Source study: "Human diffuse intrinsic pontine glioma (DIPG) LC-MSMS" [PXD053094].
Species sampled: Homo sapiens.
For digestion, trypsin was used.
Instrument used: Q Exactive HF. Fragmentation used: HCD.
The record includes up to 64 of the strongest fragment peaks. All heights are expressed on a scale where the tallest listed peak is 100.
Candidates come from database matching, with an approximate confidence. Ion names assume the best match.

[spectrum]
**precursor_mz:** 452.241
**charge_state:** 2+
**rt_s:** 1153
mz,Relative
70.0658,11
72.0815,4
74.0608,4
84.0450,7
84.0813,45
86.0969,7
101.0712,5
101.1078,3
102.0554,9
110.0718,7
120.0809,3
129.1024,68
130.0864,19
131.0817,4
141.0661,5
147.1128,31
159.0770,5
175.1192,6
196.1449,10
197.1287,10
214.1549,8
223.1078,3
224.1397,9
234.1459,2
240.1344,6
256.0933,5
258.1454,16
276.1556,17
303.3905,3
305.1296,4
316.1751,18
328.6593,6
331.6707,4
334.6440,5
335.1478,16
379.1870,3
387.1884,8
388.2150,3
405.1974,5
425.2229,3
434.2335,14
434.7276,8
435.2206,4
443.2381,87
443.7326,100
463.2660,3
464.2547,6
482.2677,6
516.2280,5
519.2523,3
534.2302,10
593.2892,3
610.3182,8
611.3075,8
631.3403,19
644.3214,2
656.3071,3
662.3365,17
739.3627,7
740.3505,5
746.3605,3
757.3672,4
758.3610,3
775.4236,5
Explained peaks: y1 at 147.1128, y2 at 276.1556, y3 at 405.1974, y4 at 534.2302, y5 at 662.3365, y5++ at 331.6707, y6 at 775.4236, y6++ at 388.2150, b6 at 757.3672, b6++ at 379.1870, y1-H2O at 129.1024, y1-NH3 at 130.0864, y2-H2O at 258.1454, y3-H2O at 387.1884, y4-H2O at 516.2280, y5-H2O at 644.3214, b2-H2O at 224.1397, b4-NH3 at 482.2677, b5-H2O at 610.3182, b5-NH3 at 611.3075, b6-H2O at 739.3627, b6-NH3 at 740.3505, a1 at 101.0712, a2 at 214.1549, precursor-H2O++ at 443.2381, precursor-NH3++ at 443.7326, imm. E-H2O at 84.0450, imm. K-NH3 at 84.0813, imm. L/I at 86.0969, imm. K at 101.1078, imm. E at 102.0554
Candidate peptides:
#1 QLKEEEK - 99%
PTMs: none
Chemical formula: C38H66N10O15
Explained intensity: 72%
Source protein: Probable ATP-dependent RNA helicase DDX41 (DDX41, Q9UJV9)
Position in protein: 109-115
Organism: Homo sapiens